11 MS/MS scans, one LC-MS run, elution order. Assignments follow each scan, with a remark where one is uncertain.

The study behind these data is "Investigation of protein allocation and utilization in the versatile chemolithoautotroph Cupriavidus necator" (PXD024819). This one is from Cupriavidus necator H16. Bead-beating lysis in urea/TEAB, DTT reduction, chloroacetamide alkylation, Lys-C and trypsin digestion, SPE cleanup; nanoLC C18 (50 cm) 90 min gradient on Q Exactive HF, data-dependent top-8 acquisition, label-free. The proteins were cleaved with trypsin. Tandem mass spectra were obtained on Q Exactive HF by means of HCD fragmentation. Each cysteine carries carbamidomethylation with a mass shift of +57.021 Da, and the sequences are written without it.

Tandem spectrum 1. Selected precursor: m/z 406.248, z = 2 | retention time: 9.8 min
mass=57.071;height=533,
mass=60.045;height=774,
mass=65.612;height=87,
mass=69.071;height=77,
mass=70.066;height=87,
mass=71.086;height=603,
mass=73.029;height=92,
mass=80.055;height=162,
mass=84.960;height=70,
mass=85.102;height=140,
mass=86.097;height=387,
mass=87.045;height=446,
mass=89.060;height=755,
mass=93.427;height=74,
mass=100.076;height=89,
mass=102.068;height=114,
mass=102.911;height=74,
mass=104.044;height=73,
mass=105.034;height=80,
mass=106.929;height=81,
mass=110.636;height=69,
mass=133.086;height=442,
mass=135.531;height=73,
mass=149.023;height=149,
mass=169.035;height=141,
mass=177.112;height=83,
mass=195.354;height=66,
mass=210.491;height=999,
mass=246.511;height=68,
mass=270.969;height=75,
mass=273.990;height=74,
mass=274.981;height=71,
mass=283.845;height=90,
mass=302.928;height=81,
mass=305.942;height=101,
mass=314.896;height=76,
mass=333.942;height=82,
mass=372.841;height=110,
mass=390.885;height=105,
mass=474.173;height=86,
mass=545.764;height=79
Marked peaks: none made
What it could be: not identified

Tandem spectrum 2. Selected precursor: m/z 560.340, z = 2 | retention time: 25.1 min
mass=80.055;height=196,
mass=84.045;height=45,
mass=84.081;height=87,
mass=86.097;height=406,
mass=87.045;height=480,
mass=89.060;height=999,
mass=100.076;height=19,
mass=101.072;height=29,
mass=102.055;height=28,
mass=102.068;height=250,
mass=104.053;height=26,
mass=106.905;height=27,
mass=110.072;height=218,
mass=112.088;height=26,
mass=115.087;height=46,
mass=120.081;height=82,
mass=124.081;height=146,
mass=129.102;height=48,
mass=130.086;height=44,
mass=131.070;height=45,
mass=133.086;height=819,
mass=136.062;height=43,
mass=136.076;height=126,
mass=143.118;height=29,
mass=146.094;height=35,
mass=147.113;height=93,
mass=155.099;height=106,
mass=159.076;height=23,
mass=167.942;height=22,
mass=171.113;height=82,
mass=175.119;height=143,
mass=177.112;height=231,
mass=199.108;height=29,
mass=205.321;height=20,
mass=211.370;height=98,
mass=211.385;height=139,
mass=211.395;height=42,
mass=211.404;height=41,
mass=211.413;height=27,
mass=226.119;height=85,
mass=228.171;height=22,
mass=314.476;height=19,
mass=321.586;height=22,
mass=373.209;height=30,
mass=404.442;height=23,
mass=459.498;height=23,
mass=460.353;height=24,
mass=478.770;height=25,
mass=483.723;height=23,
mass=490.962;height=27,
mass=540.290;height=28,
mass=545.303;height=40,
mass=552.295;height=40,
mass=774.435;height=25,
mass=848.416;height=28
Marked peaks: none made
What it could be: no peptide assigned

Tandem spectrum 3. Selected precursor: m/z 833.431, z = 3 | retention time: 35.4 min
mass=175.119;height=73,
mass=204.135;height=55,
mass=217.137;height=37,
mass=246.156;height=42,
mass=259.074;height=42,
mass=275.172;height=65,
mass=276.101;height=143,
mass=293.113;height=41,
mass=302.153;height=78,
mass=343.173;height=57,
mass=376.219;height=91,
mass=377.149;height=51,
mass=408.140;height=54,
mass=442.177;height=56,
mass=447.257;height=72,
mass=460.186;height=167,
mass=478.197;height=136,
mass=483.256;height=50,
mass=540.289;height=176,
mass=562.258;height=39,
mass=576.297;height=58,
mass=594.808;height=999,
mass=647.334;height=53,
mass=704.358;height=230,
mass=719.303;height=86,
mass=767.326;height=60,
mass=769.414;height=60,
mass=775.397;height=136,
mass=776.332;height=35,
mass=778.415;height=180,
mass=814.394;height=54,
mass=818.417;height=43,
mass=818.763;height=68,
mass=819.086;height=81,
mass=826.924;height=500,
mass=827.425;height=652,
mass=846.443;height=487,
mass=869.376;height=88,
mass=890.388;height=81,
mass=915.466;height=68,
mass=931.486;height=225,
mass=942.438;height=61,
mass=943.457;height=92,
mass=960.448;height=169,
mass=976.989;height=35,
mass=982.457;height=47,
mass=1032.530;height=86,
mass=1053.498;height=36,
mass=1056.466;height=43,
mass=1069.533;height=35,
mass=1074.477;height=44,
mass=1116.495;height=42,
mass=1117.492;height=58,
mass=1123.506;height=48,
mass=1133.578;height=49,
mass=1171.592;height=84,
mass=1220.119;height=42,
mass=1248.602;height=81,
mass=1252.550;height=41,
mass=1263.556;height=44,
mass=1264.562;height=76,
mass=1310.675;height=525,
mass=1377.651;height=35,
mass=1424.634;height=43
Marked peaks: none made
What it could be: none found
Seems to contain ions of: M[+15.9949]QTTPSGLQYEDTTVGAGAEATAGK (3+), giving y2 204.135, y3 275.172, b2 276.101, y4 376.219, b3 377.149, y5 447.257, b4 478.197, y6 576.297, y7 647.334, y8 704.358, b7 719.303, y9 775.397, y11 931.486, b9 960.448, y12 1032.530, b10 1123.506, y13 1133.578, y14 1248.602, b11 1252.550, y15 1377.651

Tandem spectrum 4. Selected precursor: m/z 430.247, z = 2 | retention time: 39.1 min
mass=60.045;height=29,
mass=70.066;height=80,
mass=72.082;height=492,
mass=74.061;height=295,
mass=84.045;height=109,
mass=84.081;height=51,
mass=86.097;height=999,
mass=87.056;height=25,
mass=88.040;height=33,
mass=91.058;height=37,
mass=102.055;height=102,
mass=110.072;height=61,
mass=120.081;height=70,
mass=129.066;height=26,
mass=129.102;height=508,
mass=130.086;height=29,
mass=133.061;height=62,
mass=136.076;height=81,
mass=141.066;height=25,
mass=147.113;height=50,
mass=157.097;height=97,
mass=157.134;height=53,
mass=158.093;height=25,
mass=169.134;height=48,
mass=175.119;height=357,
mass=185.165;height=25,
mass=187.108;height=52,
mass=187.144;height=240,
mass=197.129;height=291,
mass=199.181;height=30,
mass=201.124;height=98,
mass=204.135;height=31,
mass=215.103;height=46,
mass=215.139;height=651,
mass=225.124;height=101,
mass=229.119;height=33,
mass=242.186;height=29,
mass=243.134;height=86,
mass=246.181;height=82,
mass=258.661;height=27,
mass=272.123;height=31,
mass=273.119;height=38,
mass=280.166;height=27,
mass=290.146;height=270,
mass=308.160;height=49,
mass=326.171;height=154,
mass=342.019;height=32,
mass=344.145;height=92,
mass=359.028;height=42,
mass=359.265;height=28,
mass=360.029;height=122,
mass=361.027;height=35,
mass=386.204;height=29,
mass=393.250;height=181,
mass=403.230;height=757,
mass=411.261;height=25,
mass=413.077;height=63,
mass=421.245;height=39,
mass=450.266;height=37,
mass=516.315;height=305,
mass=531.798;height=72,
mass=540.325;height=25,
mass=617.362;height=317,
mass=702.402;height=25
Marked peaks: {"175.119": "y1 +R", "290.146": "y2 +D", "403.230": "y3 +L", "516.315": "y4 +L", "258.661": "y4 2+", "617.362": "y5 +T", "243.134": "b2 +EL", "158.093": "y1-NH3", "273.119": "y2-NH3", "386.204": "y3-NH3", "225.124": "b2-H2O", "326.171": "b3-H2O", "102.055": "a1", "215.139": "a2", "421.245": "precursor-H2O 2+", "201.124": "int(LD-CO)", "229.119": "int(LD)", "74.061": "Imm-T", "84.045": "Imm-E-H2O", "86.097": "Imm-L/I", "88.040": "Imm-D"}
What it could be:
1) ELTLLDR - 90%

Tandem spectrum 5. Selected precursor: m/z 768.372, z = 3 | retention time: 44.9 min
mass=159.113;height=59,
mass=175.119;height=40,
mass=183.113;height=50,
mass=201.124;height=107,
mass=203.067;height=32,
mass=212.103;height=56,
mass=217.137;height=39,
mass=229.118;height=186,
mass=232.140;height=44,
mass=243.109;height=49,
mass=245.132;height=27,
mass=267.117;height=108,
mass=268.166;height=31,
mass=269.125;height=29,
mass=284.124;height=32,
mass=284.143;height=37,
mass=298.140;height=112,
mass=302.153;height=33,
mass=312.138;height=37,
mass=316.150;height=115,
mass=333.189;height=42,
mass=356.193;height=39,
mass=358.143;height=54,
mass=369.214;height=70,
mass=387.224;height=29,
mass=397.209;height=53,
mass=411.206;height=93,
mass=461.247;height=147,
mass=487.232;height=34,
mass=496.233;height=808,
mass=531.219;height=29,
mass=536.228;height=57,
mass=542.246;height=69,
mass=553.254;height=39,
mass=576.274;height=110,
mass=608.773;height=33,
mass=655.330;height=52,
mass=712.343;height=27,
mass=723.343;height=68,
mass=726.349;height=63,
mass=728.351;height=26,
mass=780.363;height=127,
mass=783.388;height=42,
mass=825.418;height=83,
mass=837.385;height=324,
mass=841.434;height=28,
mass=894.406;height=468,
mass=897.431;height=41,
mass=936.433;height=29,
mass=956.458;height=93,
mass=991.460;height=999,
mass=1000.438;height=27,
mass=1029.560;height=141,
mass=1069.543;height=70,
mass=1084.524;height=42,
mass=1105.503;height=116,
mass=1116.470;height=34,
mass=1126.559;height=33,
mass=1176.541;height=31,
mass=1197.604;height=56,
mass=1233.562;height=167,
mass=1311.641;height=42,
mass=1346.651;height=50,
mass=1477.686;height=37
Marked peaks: none made
What it could be: not identified

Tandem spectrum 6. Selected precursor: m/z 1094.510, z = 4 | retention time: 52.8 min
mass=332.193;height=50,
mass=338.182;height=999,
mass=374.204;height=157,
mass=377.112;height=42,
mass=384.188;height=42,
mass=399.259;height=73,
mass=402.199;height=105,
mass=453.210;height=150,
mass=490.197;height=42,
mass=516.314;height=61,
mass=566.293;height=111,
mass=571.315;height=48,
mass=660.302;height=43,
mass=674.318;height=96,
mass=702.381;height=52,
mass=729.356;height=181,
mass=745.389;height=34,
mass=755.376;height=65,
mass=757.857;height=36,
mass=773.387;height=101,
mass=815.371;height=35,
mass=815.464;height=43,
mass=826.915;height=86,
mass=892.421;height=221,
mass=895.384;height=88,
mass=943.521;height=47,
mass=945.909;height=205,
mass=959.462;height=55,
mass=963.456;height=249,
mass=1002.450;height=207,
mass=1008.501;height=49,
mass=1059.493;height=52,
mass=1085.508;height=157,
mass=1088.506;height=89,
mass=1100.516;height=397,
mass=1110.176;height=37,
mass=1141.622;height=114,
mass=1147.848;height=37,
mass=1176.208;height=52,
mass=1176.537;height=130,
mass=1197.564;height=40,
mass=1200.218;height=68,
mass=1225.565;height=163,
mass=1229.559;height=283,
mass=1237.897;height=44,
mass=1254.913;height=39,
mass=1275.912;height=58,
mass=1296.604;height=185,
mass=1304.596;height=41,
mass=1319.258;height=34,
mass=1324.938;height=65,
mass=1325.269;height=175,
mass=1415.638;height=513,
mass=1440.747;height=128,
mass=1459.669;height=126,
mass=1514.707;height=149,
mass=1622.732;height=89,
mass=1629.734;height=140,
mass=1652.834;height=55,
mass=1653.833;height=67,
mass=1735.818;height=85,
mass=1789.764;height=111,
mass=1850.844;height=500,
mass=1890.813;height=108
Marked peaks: none made
What it could be: no peptide assigned

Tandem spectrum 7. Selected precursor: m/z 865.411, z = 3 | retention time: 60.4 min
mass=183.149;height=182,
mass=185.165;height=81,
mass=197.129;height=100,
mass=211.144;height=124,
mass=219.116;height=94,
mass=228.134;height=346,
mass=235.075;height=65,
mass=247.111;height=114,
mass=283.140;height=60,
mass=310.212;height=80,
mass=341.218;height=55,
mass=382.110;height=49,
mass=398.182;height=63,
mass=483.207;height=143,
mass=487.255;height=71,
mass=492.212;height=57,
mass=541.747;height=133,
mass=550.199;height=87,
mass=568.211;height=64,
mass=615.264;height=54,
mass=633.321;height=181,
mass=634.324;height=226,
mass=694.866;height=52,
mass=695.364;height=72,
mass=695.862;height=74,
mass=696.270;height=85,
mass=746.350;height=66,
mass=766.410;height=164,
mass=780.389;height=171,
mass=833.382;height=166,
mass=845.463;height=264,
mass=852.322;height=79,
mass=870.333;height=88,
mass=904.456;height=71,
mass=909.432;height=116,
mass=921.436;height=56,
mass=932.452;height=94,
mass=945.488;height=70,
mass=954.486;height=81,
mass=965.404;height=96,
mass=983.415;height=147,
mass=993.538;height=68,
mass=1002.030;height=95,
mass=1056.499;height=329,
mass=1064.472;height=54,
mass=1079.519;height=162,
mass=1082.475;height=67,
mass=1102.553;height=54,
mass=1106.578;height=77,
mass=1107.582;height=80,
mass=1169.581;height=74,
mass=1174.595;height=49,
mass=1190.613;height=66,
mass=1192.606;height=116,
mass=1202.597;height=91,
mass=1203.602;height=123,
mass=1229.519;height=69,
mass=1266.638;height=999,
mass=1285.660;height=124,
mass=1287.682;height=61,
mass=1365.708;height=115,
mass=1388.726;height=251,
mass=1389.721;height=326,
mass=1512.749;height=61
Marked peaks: none made
What it could be: no confident match

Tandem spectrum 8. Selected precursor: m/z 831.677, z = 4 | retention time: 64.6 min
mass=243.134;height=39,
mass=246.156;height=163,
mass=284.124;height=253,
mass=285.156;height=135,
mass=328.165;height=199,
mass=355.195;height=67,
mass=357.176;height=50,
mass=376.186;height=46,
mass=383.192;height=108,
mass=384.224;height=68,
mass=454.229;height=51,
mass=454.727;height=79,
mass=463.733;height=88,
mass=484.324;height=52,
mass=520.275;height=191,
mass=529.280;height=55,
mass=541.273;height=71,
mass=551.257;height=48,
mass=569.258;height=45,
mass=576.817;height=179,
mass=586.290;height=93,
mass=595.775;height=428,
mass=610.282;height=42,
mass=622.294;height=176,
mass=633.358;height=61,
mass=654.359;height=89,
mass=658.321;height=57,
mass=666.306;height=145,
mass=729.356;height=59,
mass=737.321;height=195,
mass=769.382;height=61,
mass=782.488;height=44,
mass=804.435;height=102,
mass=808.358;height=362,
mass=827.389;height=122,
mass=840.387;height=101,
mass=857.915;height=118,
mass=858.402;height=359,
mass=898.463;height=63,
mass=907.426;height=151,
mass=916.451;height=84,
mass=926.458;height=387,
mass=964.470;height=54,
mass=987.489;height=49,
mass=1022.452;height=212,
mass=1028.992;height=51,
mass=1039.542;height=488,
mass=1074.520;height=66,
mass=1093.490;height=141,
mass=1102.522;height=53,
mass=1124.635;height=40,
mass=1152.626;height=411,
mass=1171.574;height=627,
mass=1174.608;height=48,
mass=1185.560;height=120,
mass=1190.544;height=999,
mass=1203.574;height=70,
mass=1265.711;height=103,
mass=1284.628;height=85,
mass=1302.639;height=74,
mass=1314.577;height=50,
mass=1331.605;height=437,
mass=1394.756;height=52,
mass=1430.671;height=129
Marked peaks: none made
What it could be: none found
Seems to contain ions of: LRPEDESVLLIENVGNLVCPSAFDLGEAHK (4+), giving y5 541.273, y6 654.359, y7 769.382, b7 827.389, y8 916.451, b8 926.458, y9 987.489, b9 1039.542, y10 1074.520, b10 1152.626, y11 1171.574, b11 1265.711, y12 1331.605, b12 1394.756, y13 1430.671

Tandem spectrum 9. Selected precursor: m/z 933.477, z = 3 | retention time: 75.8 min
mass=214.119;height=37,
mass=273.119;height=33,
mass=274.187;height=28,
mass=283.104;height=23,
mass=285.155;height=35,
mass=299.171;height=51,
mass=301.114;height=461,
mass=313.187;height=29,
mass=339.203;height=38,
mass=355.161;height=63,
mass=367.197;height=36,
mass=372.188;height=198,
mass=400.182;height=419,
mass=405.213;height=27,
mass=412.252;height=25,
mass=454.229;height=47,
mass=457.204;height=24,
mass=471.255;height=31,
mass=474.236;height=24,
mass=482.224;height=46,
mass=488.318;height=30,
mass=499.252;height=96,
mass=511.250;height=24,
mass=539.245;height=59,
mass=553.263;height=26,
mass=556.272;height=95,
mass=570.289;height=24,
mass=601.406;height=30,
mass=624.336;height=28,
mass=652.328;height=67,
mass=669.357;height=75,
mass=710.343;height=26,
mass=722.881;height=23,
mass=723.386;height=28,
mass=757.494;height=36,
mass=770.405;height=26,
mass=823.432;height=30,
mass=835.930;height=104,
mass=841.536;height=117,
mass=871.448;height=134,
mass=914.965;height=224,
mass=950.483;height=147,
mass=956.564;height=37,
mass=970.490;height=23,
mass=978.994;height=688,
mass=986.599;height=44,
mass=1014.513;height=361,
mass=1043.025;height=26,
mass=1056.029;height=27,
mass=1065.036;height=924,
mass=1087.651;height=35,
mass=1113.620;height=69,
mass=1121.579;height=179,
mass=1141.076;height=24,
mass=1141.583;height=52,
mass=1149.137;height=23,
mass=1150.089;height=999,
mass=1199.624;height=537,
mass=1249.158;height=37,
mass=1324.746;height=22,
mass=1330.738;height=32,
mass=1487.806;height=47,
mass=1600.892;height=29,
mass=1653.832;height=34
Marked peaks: none made
What it could be: unknown

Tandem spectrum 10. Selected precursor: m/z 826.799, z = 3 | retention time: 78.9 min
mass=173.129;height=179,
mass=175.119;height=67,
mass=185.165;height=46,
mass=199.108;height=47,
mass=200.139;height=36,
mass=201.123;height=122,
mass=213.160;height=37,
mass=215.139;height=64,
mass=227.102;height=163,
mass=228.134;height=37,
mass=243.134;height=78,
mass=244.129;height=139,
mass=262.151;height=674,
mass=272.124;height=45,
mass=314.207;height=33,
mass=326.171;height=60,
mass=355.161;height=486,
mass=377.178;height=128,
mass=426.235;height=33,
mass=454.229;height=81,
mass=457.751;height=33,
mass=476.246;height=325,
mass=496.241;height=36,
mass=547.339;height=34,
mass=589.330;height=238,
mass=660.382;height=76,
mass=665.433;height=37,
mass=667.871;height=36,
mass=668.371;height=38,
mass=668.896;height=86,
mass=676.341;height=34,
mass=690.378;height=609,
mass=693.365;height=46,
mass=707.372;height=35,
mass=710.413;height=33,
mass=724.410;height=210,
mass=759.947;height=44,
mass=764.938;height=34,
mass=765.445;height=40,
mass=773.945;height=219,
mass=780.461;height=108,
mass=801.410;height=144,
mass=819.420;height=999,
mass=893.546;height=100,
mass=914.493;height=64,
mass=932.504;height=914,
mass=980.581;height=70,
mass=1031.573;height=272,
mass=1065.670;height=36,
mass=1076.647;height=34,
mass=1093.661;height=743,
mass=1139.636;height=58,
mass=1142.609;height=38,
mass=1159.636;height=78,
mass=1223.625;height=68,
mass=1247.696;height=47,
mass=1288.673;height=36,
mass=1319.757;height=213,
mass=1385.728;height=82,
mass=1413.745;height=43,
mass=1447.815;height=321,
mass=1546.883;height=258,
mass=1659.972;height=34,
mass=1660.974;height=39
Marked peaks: none made
What it could be: unidentified

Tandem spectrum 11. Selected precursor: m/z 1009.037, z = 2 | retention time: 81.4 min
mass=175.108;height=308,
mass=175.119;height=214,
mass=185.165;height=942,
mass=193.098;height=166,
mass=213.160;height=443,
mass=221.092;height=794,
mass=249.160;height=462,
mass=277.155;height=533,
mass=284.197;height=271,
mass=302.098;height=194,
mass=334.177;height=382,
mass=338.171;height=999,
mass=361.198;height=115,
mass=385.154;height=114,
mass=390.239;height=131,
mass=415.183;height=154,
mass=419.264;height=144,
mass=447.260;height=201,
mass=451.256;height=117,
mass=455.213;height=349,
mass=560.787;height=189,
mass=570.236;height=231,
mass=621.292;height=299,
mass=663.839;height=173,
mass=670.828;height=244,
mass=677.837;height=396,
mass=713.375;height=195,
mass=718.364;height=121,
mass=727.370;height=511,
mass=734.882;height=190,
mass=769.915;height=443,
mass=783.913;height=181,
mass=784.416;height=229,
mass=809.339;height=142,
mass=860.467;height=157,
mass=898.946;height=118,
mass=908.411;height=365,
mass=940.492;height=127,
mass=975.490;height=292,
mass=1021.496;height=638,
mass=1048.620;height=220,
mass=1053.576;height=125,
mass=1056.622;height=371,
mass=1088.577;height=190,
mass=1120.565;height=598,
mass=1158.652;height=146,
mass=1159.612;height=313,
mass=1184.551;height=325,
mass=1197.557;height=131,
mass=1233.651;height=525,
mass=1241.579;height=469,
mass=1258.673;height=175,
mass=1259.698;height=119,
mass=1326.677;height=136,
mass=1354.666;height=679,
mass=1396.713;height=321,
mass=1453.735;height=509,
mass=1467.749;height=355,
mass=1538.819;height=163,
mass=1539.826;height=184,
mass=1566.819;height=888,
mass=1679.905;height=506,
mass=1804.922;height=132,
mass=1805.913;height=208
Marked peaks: none made
What it could be: no peptide assigned